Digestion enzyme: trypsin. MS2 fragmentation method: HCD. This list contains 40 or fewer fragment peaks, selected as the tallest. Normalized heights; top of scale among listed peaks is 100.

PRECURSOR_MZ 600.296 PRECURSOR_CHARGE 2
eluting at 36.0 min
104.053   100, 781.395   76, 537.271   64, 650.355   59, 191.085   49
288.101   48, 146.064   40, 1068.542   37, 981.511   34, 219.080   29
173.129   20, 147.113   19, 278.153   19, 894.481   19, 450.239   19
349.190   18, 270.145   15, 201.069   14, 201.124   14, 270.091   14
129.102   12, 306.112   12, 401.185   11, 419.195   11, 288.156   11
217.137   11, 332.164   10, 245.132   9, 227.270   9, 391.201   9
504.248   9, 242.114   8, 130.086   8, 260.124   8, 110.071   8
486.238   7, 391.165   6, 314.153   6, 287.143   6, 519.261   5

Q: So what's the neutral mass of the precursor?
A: Neutral mass: 1198.577 Da; formula: (m/z − 1.00728) × 2.

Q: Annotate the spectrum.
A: 147.11 = y_1 | 278.15 = y_2 | 349.19 = y_3 | 450.24 = y_4 | 537.27 = y_5 | 650.36 = y_6 | 781.40 = y_7 | 391.20 = y_7^2 | 894.48 = y_8 | 981.51 = y_9 | 1068.54 = y_10 | 219.08 = b_2 | 306.11 = b_3 | 419.20 = b_4 | 129.10 = y_1-H2O | 130.09 = y_1-NH3 | 332.16 = y_3-NH3 | 519.26 = y_5-H2O | 201.07 = b_2-H2O | 288.10 = b_3-H2O | 401.19 = b_4-H2O | 191.09 = a_2 | 173.13 = internal SL-CO | 201.12 = internal SL | 217.14 = internal LM-CO | 242.11 = internal STA-H2O | 245.13 = internal LM | 260.12 = internal STA | 270.15 = internal SSL-H2O | 288.16 = internal SSL | 391.17 = internal STAM | 104.05 = imm(M)

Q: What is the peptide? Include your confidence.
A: MSSLMISTAMK, probability 99%

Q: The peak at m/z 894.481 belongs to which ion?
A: Assignment for m/z 894.481: y_8, i.e. the last 8 residues (LMISTAMK), charge 1+.